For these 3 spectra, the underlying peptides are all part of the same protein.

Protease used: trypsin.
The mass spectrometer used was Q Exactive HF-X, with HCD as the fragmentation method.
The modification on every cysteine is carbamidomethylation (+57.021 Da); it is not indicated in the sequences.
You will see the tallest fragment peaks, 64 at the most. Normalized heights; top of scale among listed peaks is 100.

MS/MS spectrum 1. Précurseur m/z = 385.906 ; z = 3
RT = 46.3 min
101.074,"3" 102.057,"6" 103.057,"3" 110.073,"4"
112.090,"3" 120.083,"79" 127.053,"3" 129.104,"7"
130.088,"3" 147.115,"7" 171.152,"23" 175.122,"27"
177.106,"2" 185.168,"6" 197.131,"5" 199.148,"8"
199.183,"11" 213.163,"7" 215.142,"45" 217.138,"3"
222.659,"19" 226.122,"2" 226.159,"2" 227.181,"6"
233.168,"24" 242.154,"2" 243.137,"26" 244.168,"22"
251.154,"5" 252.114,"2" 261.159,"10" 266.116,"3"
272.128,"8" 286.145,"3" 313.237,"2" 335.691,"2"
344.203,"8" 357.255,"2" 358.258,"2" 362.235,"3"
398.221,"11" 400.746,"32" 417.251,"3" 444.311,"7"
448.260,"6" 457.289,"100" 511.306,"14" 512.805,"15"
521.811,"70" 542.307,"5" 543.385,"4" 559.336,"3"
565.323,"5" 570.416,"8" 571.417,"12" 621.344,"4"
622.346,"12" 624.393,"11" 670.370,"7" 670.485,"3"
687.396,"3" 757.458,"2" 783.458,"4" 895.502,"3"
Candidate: LEILQDLRR
ID confidence: firm, 99%
Interpreted peaks:
  175.12 y1
  444.31 y3
  222.66 y3(2+)
  559.34 y4
  687.40 y5
  344.20 y5(2+)
  400.75 y6(2+)
  457.29 y7(2+)
  521.81 y8(2+)
  243.14 b2
  542.31 y4-NH3
  670.37 y5-NH3
  335.69 y5-NH3(2+)
  783.46 y6-NH3
  512.81 y8-H2O(2+)
  215.14 a2
  199.18 int. IL-CO
  227.18 int. IL
  242.15 int. LQ
  101.07 Imm-Q
  102.06 Imm-E
  112.09 Imm-R-NH3

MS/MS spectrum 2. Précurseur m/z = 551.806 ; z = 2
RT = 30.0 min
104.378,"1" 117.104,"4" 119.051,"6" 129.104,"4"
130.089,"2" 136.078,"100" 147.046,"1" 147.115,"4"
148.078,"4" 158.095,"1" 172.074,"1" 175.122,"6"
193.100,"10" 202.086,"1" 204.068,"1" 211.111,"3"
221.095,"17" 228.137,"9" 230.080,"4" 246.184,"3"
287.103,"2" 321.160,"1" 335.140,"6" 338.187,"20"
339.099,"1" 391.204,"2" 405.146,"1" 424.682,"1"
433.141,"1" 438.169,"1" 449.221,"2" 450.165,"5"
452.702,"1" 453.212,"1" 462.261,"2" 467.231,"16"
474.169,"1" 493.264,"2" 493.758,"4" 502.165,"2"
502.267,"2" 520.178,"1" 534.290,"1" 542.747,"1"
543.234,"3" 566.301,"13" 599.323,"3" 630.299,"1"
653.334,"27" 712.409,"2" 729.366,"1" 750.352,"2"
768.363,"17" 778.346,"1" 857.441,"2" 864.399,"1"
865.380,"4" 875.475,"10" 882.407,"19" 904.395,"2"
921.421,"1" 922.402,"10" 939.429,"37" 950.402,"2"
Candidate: VQYLHSEVK
ID confidence: firm, 99%
Interpreted peaks:
  147.12 y1
  246.18 y2
  462.26 y4
  599.32 y5
  712.41 y6
  875.48 y7
  502.27 y8(2+)
  228.14 b2
  391.20 b3
  129.10 y1-H2O
  130.09 y1-NH3
  493.26 y8-H2O(2+)
  493.76 y8-NH3(2+)
  211.11 b2-NH3
  453.21 int. HSEV
  136.08 Imm-Y
Likely co-fragmented peptide: YGNDSVEYR, 2+, precursor 551.75. Ions: y1 175.12, b2 221.10, b3 335.14, y2 338.19, b4 450.17, y3 467.23, y4 566.30, y5 653.33, y6 768.36, y7 882.41, y8 939.43

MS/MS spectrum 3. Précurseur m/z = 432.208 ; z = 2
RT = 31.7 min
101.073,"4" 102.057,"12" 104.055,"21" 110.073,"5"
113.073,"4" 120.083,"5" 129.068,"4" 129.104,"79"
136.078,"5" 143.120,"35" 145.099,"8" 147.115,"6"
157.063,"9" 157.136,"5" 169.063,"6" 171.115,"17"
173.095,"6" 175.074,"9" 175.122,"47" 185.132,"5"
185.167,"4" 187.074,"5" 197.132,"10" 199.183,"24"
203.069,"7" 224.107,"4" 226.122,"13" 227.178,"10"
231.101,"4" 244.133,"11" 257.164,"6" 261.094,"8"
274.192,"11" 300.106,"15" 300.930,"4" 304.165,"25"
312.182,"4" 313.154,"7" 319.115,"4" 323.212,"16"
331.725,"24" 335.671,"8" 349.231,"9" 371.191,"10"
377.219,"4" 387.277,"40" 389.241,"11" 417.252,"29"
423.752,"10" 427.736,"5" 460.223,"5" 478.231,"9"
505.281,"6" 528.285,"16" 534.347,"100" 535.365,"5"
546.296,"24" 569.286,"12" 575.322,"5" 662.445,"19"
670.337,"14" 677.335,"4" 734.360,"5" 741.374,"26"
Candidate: EGMEIER
ID confidence: firm, 99%
Interpreted peaks:
  175.12 y1
  304.17 y2
  417.25 y3
  546.30 y4
  677.34 y5
  734.36 y6
  187.07 b2
  528.29 y4-H2O
  169.06 b2-H2O
  300.11 b3-H2O
  102.06 a1
  104.06 Imm-M

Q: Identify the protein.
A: UvrABC system protein B (uvrB, A0A1D2LJC5, Brochothrix thermosphacta).

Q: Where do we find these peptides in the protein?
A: EGMEIER (164-170), VQYLHSEVK (473-481), LEILQDLRR (486-494).

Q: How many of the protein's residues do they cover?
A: 25 of 653 residues; coverage 4%.